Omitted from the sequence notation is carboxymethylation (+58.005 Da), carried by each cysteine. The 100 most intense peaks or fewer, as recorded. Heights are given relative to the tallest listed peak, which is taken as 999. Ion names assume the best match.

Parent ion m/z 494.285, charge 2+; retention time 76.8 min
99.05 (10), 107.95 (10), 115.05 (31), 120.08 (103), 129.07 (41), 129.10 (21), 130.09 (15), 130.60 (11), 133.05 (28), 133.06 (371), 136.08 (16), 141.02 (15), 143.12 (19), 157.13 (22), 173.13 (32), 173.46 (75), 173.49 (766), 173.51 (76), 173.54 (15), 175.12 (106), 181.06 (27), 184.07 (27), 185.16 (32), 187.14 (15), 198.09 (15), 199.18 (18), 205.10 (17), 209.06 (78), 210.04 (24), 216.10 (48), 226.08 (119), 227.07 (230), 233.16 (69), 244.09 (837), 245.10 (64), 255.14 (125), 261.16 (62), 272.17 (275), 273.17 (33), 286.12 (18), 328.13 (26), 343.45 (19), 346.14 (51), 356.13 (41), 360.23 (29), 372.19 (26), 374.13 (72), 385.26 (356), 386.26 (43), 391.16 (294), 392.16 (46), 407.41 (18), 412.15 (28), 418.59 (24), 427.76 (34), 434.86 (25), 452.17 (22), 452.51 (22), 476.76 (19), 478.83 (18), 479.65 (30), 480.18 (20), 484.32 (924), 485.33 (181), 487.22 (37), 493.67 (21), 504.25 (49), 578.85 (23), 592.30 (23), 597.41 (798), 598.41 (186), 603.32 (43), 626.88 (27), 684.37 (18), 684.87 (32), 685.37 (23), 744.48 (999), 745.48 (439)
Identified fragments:
ion	m/z
y1	175.12
y2	272.17
y3	385.26
y4	484.32
y5	597.41
y6	744.48
b2	244.09
b3	391.16
b4	504.25
y2-NH3	255.14
b2-H2O	226.08
b2-NH3	227.07
b3-NH3	374.13
b4-NH3	487.22
a2	216.10
FL-CO internal	233.16
FL internal	261.16
FLV internal	360.23
imm. F	120.08
b2 iso1	245.10
y2 iso1	273.17
y3 iso1	386.26
b3 iso1	392.16
y4 iso1	485.33
y5 iso1	598.41
y6 iso1	745.48
Top candidate: DQFLVIPR
Assignment confidence: 99%
PTMs: none
Formula: C46H74N12O12
Calculated monoisotopic mass: 986.5549 Da
Explained intensity: 72%
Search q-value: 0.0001
Neutral mass: 986.555 Da
Order not shown by the fragments: D1-Q2

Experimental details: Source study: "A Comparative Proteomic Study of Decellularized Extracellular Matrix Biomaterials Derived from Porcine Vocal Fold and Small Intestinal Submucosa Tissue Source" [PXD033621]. The biological material was derived from Sus scrofa. Recorded for this sample: material: small intestinal submucosa; treatment: decellularized (commercial). Protease: trypsin. Acquired on Orbitrap Fusion.